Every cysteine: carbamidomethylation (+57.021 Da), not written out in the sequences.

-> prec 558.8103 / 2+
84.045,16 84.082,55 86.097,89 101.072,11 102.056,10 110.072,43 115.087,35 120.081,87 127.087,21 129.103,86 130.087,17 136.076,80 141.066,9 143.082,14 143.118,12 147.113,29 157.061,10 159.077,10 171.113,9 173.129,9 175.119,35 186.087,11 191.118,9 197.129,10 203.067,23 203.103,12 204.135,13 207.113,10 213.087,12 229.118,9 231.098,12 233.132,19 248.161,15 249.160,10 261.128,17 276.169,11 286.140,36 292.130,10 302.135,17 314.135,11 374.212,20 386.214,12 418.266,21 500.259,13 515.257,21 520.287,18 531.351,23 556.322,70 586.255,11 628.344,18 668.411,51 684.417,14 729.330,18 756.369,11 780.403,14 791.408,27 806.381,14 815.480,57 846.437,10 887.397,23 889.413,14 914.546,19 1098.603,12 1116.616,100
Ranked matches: {"SDVFHLGLTK": 0.90}
Modified residues: none
Chemical formula: C51H81N13O15
Calculated mass: 1115.5975 Da
Bonds covered: 8 of 9
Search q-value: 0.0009
Stretches of unproven order: S1-D2
Peak labels: 86.097 [imm(L/I)] | 120.081 [imm(F)] | 129.103 [y1-H2O+] | 815.480 [y7+] | 84.082 [imm(K-NH3)] | 668.411 [y6+] | 110.072 [imm(H)] | 147.113 [y1+] | 531.351 [y5+] | 203.067 [b2+] | 418.266 [y4+] | 914.546 [y8+] | 130.087 [y1-NH3+] | 302.135 [b3+] | 248.161 [y2+] | 756.369 [b7+]

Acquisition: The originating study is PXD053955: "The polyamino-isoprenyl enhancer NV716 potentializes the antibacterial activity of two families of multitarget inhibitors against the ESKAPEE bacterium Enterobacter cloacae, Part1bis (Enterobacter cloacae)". Species of origin: Enterobacter cloacae. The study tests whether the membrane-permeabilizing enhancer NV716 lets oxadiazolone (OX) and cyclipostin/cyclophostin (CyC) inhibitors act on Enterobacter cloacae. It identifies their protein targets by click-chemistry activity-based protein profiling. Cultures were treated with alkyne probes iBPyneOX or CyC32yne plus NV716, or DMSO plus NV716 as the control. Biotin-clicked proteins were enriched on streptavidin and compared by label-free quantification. Digested with trypsin. Instrument of acquisition: Q Exactive Plus. The software merged each recognised isotope cluster into one peak at charge 1.